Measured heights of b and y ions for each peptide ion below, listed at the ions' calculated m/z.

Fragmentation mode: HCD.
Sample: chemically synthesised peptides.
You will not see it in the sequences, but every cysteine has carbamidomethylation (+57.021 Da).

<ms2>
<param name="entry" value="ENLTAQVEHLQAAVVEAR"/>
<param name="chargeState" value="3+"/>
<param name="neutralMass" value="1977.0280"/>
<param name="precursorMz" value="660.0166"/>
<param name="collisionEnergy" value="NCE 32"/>
<moz>175.119 188.103 244.093 246.156 287.171 357.177 375.199 458.225 474.267 478.780 547.309 573.336 611.831 644.373 657.320 661.365 667.839 715.410 725.394 752.891 760.913 802.426 811.436 843.468 867.979 925.000 956.552 1022.490 1093.611 1135.574 1222.654 1321.722 1405.707 1449.781 1520.818</moz>
<ab>35 1 95 64 9 21 21 4 37 2 60 26 29 40 9 58 1 57 35 2 93 3 100 45 24 2 37 1 22 2 25 17 2 1 3</ab>
<ion>"y_1" "y_3^2+" "b_2" "y_2" "y_5^2+" "b_3" "y_3" "b_4" "y_4" "y_9^2+" "y_10^2+" "y_5" "y_11^2+" "y_6" "b_6" "y_12^2+" "b_12^2+" "y_7" "y_13^2+" "b_14^2+" "y_14^2+" "b_15^2+" "y_15^2+" "y_8" "y_16^2+" "y_17^2+" "y_9" "b_9" "y_10" "b_10" "y_11" "y_12" "b_13" "y_13" "y_14"</ion>
</ms2>

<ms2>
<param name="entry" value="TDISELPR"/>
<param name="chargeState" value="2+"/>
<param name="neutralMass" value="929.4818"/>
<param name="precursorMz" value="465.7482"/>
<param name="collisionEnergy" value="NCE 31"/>
<moz>175.119 217.082 272.172 330.166 357.711 385.256 417.198 514.298 546.241 601.330 714.414 829.441</moz>
<ab>27 56 15 6 1 18 5 26 1 100 44 13</ab>
<ion>"y_1" "b_2" "y_2" "b_3" "y_6^2+" "y_3" "b_4" "y_4" "b_5" "y_5" "y_6" "y_7"</ion>
</ms2>

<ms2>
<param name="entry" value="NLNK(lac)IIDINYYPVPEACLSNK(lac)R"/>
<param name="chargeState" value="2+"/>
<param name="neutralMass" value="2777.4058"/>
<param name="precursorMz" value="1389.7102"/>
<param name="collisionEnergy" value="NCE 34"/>
<moz>175.119 228.134 342.177 542.293 576.310 655.377 689.394 768.461 883.488</moz>
<ab>40 37 24 100 12 35 11 7 13</ab>
<ion>"y_1" "b_2" "b_3" "b_4" "y_4" "b_5" "y_5" "b_6" "b_7"</ion>
</ms2>

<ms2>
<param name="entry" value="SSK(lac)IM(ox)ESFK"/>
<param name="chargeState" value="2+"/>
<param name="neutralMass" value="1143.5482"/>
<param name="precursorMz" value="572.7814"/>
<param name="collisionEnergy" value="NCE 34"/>
<moz>147.113 175.071 294.181 375.187 381.213 426.194 485.749 488.271 510.256 529.265 635.307 657.291 770.375 970.491</moz>
<ab>100 20 12 30 37 9 12 14 22 8 15 91 97 37</ab>
<ion>"y_1" "b_2" "y_2" "b_3" "y_3" "b_7^2+" "y_7^2+" "b_4" "y_4" "y_8^2+" "b_5" "y_5" "y_6" "y_7"</ion>
</ms2>